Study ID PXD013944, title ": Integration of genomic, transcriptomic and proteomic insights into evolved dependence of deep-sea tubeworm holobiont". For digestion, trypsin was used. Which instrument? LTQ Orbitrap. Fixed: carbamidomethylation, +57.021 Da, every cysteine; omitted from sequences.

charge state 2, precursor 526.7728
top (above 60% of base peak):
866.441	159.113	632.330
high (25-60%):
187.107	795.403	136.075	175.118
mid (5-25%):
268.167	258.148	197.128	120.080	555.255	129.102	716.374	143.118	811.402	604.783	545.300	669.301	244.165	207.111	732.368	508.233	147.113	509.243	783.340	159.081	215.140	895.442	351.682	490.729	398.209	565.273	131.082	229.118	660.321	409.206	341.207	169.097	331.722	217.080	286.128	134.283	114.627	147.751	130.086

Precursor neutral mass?
It comes to 1051.531 Da, via (m/z − 1.00728) × 2.

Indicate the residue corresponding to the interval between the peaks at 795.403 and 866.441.
Gap: 71.038 | Match: alanine (A) | Residue mass: 71.037

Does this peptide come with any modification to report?
No, none.

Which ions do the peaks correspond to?
mz,ion
175.118,y1
545.300,y5
632.330,y6
795.403,y7
398.209,y7(2+)
866.441,y8
187.107,b2
258.148,b3
508.233,b5
169.097,b2-18
159.113,a2
229.118,VE internal
136.075,Imm-Y

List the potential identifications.
SVAYSVEAAR - high

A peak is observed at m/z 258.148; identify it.
Ion b3 is the peak at m/z 258.148: the first 3 residues (SVA), charge 1+.

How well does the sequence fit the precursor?
The calculated m/z equals 526.7722; accordingly, the error equals +1.2 ppm.